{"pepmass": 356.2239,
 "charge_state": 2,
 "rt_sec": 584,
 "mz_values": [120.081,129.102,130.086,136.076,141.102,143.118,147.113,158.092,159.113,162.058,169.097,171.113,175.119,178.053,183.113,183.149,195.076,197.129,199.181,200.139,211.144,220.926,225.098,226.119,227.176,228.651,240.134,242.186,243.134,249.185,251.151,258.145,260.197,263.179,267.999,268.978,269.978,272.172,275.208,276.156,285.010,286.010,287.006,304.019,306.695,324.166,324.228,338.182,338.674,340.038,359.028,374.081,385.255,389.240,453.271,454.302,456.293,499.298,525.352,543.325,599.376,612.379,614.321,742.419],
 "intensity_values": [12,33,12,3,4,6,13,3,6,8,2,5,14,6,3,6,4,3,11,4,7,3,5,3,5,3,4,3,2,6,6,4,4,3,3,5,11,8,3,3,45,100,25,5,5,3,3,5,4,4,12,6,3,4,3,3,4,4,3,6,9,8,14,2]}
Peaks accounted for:
- 147.113: y1+ +K
- 260.197: y2+ +I
- 454.302: y4+ +PP
- 171.113: b2+ +VA
- 258.145: b3+ +S
- 129.102: y1-H2O+
- 130.086: y1-NH3+
- 242.186: y2-H2O+
- 240.134: b3-H2O+
- 143.118: a2+
Proposed peptides:
#1 VASPPIK (high, 90%)
Modified residues: none
Elemental formula: C33H58N8O9
Monoisotopic mass: 710.4327 Da
Explained intensity: 17%
Cleavages seen: 4 of 6
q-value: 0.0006
Protein match: Amidophosphoribosyltransferase (PPAT, Q06203)
Residues: 417-423

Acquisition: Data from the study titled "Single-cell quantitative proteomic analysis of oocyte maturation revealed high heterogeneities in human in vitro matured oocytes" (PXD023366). Sample origin: Homo sapiens. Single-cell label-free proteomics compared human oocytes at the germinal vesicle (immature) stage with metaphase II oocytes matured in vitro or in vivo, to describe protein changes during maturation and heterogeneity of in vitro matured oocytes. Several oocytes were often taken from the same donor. Recorded for this sample: material: oocyte (single cell); time: germinal vesicle stage; treatment: none (immature). Protease used: trypsin. The fragmentation method was HCD, and the measurements were made on Q Exactive HF.